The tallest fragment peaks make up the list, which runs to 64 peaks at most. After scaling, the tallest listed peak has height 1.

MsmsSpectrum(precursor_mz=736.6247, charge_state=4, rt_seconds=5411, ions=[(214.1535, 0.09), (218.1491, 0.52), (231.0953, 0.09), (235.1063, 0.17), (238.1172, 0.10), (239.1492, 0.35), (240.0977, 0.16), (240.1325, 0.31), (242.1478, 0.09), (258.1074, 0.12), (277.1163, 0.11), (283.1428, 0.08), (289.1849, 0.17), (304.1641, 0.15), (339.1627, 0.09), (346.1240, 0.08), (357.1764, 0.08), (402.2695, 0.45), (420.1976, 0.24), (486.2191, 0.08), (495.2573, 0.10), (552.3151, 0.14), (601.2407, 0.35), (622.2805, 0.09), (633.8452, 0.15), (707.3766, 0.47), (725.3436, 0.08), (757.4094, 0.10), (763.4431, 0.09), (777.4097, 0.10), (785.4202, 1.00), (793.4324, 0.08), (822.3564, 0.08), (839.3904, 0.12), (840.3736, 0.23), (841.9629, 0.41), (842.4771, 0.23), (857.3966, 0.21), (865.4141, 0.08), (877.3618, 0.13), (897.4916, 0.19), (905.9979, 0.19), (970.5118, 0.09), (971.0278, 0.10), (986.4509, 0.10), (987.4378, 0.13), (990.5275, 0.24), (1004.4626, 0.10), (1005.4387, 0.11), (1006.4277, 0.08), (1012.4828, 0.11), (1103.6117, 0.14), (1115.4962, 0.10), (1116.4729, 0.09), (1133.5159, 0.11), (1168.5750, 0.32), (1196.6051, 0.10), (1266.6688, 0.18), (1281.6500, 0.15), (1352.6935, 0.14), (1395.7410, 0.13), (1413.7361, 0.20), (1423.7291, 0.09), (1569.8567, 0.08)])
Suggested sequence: QKPSATEDFEQLGVFYLGRPYDLAAK [very high]
Formula: C135H203N33O41 | Calculated mass: 2942.4814 Da | From protein: ATP-binding protein (NITMOv2_0506, A0A0K2G8N2) | Observed mass: 2942.470 Da
Peak identities:
y2: 218.1491
y3: 289.1849
y4: 402.2695
y7: 777.4097
y9: 990.5275
y10: 1103.6117
y10(2+): 552.3151
y11: 1266.6688
y11(2+): 633.8452
y12: 1413.7361
y12(2+): 707.3766
y14: 1569.8567
y14(2+): 785.4202
y15(2+): 841.9629
y16(2+): 905.9979
y17(2+): 970.5118
b8: 857.3966
b9: 1004.4626
b10: 1133.5159
y12-H2O: 1395.7410
y16-NH3(2+): 897.4916
b2-H2O: 239.1492
b2-NH3: 240.1325
b5-NH3: 495.2573
b7-NH3: 725.3436
b8-H2O: 839.3904
b8-NH3: 840.3736
b8-H2O(2+): 420.1976
b9-H2O: 986.4509
b9-NH3: 987.4378
b10-H2O: 1115.4962
b10-NH3: 1116.4729
b11-H2O(2+): 622.2805
int. QL-CO: 214.1535
int. TE: 231.0953
int. EQ-H2O: 240.0977
int. QL: 242.1478
int. EQ: 258.1074
int. FE: 277.1163
int. GVF: 304.1641
int. TED: 346.1240
int. PSAT: 357.1764
int. PSATE: 486.2191
int. PSATED: 601.2407

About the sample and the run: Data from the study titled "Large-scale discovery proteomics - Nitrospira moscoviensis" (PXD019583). The sample material stems from Nitrospira moscoviensis. Sample details: run type: fraction series; strain: M-1; genome: NZ_CP011801.1; material: cells; medium: NOB mineral salts medium with nitrite; setting: membrane bioreactor, steady state; extract: soluble protein fraction, high pH reversed-phase fractionated; fraction: high pH fraction 6. The digestion used trypsin. Spectra from Q Exactive.